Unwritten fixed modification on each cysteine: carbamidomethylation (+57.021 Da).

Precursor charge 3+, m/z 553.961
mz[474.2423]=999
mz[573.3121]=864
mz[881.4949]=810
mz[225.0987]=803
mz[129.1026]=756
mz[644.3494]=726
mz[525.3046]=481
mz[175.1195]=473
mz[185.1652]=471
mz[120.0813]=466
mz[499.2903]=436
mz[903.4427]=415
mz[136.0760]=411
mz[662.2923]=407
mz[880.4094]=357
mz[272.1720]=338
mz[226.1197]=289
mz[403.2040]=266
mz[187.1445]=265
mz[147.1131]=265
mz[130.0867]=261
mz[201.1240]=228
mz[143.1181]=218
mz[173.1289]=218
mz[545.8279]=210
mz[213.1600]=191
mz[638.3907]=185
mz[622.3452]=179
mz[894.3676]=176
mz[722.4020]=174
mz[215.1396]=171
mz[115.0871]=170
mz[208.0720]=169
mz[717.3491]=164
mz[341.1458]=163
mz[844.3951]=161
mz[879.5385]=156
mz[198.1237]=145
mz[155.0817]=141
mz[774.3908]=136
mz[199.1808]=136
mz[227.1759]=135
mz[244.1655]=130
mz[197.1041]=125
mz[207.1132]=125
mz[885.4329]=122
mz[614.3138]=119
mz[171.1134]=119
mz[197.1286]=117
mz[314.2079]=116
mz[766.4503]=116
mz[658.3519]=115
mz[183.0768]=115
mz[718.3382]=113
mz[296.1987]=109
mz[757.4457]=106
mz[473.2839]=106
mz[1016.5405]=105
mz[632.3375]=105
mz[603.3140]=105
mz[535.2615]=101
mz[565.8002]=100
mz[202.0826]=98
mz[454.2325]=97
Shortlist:
* SNTKLTEELAVANNR (confidence 99%)
Elemental formula: C68H118N22O26 | Calculated monoisotopic mass: 1658.8588 Da | Matched intensity: 25% | Bond coverage: 7 of 14 | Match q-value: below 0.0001 | Measured neutral mass: 1658.861 Da | Order taken from the database: S1-N2, T3-E8
Interpreted peaks: 175.1195 -> y1, 403.2040 -> y3, 474.2423 -> y4, 573.3121 -> y5, 644.3494 -> y6, 202.0826 -> b2, 903.4427 -> b8, 207.1132 -> b4-H2O 2+, 885.4329 -> b8-H2O

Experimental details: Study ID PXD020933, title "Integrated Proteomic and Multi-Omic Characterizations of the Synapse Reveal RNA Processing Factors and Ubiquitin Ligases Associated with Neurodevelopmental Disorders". The study covers Homo sapiens and Mus musculus. The sample: strain: hiPSC-derived induced neurons; material: induced neurons; time: 3 weeks; extract: postsynaptic density fraction. The proteins had been digested by trypsin. How were the spectra acquired? On Q Exactive, using HCD.